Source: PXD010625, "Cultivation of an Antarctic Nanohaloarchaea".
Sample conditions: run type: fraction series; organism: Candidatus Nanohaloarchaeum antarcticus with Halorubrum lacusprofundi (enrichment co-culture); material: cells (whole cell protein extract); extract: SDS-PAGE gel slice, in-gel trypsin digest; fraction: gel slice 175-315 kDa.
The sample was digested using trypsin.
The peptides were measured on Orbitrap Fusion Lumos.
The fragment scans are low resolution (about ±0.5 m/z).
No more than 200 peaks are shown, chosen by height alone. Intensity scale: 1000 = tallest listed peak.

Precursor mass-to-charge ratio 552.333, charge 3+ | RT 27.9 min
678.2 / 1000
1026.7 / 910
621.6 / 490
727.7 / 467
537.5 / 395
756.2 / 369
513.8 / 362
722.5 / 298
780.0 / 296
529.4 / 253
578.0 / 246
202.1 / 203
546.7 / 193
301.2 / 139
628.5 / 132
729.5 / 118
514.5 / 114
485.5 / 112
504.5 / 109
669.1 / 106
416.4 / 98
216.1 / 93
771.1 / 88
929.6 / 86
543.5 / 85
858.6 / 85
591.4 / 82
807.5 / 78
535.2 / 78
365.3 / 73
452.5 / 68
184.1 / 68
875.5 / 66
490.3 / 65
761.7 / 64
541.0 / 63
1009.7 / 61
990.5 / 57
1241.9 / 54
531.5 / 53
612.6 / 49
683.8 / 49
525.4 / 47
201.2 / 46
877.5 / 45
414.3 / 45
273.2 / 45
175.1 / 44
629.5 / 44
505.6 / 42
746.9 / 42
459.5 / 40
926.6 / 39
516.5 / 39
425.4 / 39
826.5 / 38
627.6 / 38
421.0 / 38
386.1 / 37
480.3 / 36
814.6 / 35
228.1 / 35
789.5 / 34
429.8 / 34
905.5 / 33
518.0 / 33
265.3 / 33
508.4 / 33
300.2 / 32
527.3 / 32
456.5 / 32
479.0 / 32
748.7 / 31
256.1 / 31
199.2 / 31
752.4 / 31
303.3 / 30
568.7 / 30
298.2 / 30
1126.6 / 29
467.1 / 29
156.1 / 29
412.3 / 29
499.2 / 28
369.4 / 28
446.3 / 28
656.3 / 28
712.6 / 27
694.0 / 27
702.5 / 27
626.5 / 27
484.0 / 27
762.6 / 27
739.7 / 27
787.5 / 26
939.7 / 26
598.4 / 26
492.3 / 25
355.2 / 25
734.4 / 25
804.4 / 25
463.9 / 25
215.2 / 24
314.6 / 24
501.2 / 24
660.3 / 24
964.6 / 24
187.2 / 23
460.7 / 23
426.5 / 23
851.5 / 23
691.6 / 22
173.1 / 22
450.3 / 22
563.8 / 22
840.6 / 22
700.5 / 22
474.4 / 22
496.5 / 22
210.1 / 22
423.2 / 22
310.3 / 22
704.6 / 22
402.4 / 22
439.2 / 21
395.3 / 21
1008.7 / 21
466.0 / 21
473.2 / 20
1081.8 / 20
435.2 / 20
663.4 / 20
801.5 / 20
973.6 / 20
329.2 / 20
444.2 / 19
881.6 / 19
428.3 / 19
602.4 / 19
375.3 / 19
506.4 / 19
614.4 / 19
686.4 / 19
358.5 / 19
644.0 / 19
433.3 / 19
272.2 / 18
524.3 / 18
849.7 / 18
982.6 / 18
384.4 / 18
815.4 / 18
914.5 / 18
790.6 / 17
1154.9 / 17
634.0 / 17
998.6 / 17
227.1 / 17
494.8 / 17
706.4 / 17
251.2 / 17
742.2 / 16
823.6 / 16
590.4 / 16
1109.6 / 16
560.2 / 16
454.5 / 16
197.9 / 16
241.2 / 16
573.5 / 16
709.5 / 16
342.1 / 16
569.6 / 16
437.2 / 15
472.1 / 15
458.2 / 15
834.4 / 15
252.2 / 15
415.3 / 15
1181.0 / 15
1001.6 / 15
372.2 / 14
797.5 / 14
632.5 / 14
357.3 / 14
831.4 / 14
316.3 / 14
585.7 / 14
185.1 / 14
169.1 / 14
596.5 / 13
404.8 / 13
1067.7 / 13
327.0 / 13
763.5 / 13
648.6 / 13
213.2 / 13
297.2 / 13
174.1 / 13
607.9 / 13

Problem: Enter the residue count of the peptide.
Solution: The peptide is 15 residues long.

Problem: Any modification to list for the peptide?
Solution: Yes. To report: carbamidomethylation on the N-terminus.

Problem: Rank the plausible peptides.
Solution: [+57.0215]-SGVISKPAETVLLKR
Est. probability: 85%
Other contenders: none of these - 15%

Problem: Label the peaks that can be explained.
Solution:
175.1: y1
184.1: b2-H2O
202.1: b2
273.2: a3
301.2: b3
303.3: y2
414.3: b4
415.3: b4 iso1
416.4: y3
429.8: y7++
485.5: y13+++
501.2: b5
504.5: y14+++
513.8: y9++
514.5: b10++
529.4: y4
546.7: p-H2O+++
578.0: y10++
621.6: y11++
628.5: y5
669.1: y12-H2O++
678.2: y12++
727.7: y13++
729.5: y6
756.2: y14++
858.6: y7
926.6: b9
929.6: y8
1026.7: y9
1126.6: b11

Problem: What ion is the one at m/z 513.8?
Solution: m/z 513.8 is assigned as y9++, that is, the last 9 residues (PAETVLLKR), charge 2+.

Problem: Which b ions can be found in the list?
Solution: b2, b3, b4, b5, b9, b10 and b11.